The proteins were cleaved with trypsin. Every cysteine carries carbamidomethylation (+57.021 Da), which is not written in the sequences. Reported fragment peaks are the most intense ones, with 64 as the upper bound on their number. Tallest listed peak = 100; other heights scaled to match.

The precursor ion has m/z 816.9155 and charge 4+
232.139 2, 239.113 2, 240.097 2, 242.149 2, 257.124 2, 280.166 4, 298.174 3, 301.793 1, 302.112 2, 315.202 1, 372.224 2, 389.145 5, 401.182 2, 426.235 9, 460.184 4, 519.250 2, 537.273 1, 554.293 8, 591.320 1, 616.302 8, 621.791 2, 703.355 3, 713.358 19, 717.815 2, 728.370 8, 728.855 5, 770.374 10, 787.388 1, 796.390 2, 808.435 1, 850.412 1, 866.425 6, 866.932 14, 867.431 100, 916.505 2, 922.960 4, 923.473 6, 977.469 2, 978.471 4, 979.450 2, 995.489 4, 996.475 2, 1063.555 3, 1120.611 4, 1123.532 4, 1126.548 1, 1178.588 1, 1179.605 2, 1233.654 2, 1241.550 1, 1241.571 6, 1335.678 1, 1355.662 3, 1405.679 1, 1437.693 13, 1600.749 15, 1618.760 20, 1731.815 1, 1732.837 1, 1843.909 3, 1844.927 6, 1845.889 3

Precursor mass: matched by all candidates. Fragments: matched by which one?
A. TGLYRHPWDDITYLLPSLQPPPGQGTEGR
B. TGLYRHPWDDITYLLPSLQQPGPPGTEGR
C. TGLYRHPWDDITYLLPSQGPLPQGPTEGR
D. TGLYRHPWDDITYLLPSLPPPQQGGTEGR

Candidate B: TGLYRHPWDDITYLLPSLQQPGPPGTEGR. Matched b and y fragment ions: 13 for A, 17 for B, 11 for C and 12 for D.

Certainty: almost certain
Labelled peaks: y9 867.43, b13 1618.76, y7 713.36, b13-H2O 1600.75, b12-H2O 1437.69, y8 770.37, int. PSLQ 426.24, y6 616.30, b6 728.37, int. PSLQQ 554.29, b15 1844.93, b14++ 866.43, b10 1241.57, int. LPS-H2O 280.17, b15++ 922.96, y10 995.49, y11 1123.53, y10-NH3 978.47, int. LPS 298.17, int. QQ 257.12, y2 232.14, int. WD 302.11, int. LQ 242.15, y5 519.25, y10-H2O 977.47, b5 591.32, y9-NH3 850.41, b9 1126.55, b14 1731.82